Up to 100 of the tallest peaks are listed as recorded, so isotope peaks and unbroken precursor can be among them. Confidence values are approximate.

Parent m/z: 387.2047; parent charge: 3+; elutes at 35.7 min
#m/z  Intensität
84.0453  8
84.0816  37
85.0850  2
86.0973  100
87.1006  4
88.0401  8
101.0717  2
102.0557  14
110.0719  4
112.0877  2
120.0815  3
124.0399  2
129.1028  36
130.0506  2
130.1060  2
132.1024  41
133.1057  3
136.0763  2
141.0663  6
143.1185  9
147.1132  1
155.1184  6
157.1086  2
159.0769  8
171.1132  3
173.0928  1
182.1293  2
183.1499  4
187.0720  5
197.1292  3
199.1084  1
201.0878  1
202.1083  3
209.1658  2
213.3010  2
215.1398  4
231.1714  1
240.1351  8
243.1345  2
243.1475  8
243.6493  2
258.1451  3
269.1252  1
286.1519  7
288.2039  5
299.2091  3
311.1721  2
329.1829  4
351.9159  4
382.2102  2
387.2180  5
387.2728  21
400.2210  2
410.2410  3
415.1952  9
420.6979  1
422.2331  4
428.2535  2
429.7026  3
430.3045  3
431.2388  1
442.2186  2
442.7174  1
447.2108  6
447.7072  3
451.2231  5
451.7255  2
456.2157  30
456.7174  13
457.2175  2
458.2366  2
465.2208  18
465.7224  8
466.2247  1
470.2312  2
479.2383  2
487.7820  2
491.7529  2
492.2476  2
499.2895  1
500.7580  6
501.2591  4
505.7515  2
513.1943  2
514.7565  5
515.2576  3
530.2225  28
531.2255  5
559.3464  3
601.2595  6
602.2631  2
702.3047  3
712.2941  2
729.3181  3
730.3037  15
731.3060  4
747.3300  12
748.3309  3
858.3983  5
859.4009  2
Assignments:
mz,ion
86.0973,L/I immonium
132.1024,y1
84.0816,K-17 immonium
456.2157,b8-18^2
530.2225,b4
465.2208,b8^2
730.3037,b6
102.0557,E immonium
456.7174,b8-18^2 M+1
415.1952,b3
143.1185,int AV-28
84.0453,E-18 immonium
159.0769,int DA-28
240.1351,int EK-18
465.7224,b8^2 M+1
88.0401,D immonium
286.1519,b2
601.2595,b5
531.2255,b4 M+1
858.3983,b7
514.7565,b9^2
187.0720,int DA
329.1829,int AEK
87.1006,L/I immonium M+1
731.3060,b6 M+1
430.3045,y4
429.7026,b7^2
171.1132,int AV
258.1451,int EK
299.2091,int KAV
515.2576,b9^2 M+1
133.1057,y1 M+1
559.3464,y5
702.3047,a6
311.1721,int AEK-18
400.2210,int AEKA
712.2941,b6-18
428.2535,int EKAV
505.7515,b9-18^2
859.4009,b7 M+1
112.0877,R-17 immonium
85.0850,K-17 immonium M+1
457.2175,b8-18^2 M+2
513.1943,b4-17
602.2631,b5 M+1
466.2247,b8^2 M+2
231.1714,y2
173.0928,int AE-28
201.0878,int AE
420.6979,b7-18^2
269.1252,b2-17
Candidates, best first:
1. REEDAEKAVI 0.99
Modifications: none | Theoretical neutral mass: 1158.5881 Da | Precursor error: +3.6 ppm | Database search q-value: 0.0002 | Protein: Splicing factor U2AF 35 kDa subunit (U2AF1, Q01081) | Organism: Homo sapiens | Order taken from the database: R1-E2

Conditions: Species of origin: Homo sapiens. Recorded for this sample: strain: HAP1; material: cultured cells; extract: HLA class I immunopeptides (W6/32 immunoprecipitation). Data were acquired on peptides that had not been treated with a protease. Acquisition details: instrument Q Exactive HF, fragmentation HCD.